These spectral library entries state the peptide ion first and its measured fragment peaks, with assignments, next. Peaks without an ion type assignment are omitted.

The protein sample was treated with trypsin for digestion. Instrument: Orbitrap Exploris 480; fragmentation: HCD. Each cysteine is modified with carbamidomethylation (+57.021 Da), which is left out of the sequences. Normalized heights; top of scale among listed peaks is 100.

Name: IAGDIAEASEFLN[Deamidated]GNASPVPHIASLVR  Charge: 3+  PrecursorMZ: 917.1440
120.0806 21 immonium F
157.1333 35 a2
175.1187 24 y1
185.1283 41 b2
272.1595 18 int IAS
329.1818 74 a4
357.1761 100 b4
442.2666 30 a5
446.7712 25 y8 2+
470.2595 21 b5
545.3376 29 y5
709.3968 19 y14 2+
766.9119 30 y15 2+
814.4408 17 y16-H2O 2+
823.4574 19 y16 2+
892.5363 99 y8
896.9916 17 y17 2+
1005.0259 35 y19 2+
1040.5480 36 y20 2+
1088.6716 48 y10
1140.5892 51 y22 2+
1175.6936 35 y11
1246.7271 20 y12
1532.8268 24 y15
Probability correct: 95%

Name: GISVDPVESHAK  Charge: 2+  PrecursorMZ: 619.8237
102.0552 4 immonium E
110.0713 7 immonium H
129.1023 15 y1-H2O
143.1178 68 a2
147.1125 7 y1
159.1128 24 int SV-CO
169.0974 4 int SV-H2O
171.1127 34 b2
187.1076 19 int SV
215.1024 6 int VD
240.1337 24 b3-H2O
258.1444 27 b3
302.1343 25 int SVD
339.2021 12 b4-H2O
355.2082 6 y3
384.2057 16 y7 2+
441.7179 11 y8 2+
442.2378 13 y4
454.2285 4 b5-H2O
472.2388 4 b5
534.7661 5 y10 2+
571.2820 10 y5
670.3568 4 y6
749.3923 4 y7-H2O
767.4036 100 y7
864.4156 5 y8-H2O
882.4303 68 y8
981.4993 13 y9
1068.5309 36 y10
Probability correct: 99%

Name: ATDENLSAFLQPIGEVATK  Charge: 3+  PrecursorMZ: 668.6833
101.0709 20 immonium Q
120.0808 45 immonium F
129.1026 3 y1-H2O
145.0971 6 a2
147.1130 4 y1
173.0918 6 b2
183.1492 12 int PI-CO
201.1227 5 y4-NH3 2+
211.1435 5 int PI
229.1167 4 int EV
233.1646 4 int FL-CO
242.1498 11 int LQ
248.1603 3 y2
261.1603 3 int FL
306.1450 5 int SAF
319.1977 6 y3
397.2097 4 int PIGE
407.7375 19 y8 2+
418.2666 5 y4
462.7624 4 y9-H2O 2+
496.2799 4 int PIGEV
567.3168 5 int PIGEVA
604.3292 25 y6
627.2589 4 b6-NH3
644.2856 7 b6
713.3124 4 b7-H2O
717.4135 9 y7
784.3441 10 b8-H2O
796.4577 4 y8-H2O
802.3507 12 b8
814.4664 100 y8
925.4988 15 y9-NH3
931.4210 8 b9-H2O
932.4062 12 b9-NH3
942.5282 6 y9
949.4254 15 b9
1045.4934 3 b10-NH3
1055.6149 4 y10
1062.4999 4 b10
Probability correct: 95%